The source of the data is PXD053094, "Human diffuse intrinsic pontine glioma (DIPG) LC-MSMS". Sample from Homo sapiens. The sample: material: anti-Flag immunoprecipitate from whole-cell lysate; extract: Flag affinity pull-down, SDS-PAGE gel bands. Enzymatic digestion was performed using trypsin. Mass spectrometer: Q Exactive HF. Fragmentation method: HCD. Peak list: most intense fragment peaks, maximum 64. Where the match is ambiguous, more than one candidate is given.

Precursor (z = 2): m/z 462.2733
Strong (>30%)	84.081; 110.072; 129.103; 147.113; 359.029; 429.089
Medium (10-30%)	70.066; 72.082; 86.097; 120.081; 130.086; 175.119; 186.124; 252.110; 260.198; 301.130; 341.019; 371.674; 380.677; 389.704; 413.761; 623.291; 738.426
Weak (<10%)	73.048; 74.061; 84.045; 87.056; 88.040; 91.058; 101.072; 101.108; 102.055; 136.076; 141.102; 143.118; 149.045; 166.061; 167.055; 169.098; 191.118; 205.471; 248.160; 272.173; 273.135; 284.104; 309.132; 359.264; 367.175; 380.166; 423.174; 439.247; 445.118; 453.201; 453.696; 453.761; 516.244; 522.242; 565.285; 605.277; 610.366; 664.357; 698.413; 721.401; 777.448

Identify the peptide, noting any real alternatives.
- GKQNHVLK (0.99)

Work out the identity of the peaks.
imm V at 72.082; imm Q-NH3 at 84.045; imm K-NH3 at 84.081; imm L/I at 86.097; imm N at 87.056; imm Q at 101.072; imm K at 101.108; imm H at 110.072; y_1-H2O at 129.103; y_1-NH3 at 130.086; y_1 at 147.113; b_2-NH3 at 169.098; b_2 at 186.124; y_2 at 260.198; y_3 at 359.264; internal QNH at 380.166; p-NH3^2 at 453.761; b_5 at 565.285; y_5 at 610.366; b_6 at 664.357; y_6-NH3 at 721.401; y_6 at 738.426; b_7 at 777.448

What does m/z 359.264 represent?
The ion y_3 accounts for m/z 359.264: the last 3 residues (VLK), charge 1+.